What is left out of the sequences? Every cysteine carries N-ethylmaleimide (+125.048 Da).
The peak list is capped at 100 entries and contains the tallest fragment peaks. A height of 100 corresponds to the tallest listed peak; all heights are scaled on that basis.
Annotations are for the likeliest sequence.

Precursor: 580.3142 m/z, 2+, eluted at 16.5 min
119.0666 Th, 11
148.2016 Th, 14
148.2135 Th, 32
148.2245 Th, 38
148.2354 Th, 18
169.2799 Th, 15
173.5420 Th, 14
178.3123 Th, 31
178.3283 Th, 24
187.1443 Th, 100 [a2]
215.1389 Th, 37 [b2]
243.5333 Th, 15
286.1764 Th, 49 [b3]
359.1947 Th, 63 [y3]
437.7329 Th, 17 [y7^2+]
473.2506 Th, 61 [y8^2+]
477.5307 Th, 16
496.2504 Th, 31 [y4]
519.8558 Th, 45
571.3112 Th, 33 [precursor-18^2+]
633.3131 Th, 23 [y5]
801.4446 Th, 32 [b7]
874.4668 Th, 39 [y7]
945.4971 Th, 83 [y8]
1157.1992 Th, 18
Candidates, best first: {"TLALQHHPDK": 0.99}
Calculated mass: 1158.6146 Da
Error: -0.6 ppm
Explained intensity: 66%
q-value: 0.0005
Precursor neutral mass: 1158.614 Da
Order not shown by the fragments: T1-L2, L4-Q5, P8-K10

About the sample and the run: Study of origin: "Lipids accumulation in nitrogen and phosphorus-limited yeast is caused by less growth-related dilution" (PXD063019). Organisms in this study: Yarrowia lipolytica and Rhodotorula toruloides. Experimental condition: strain: IFO0880; material: cells; method: label-free data-dependent acquisition, Orbitrap Fusion Lumos. Digestion of the proteins employed trypsin. Ions fragmented via HCD.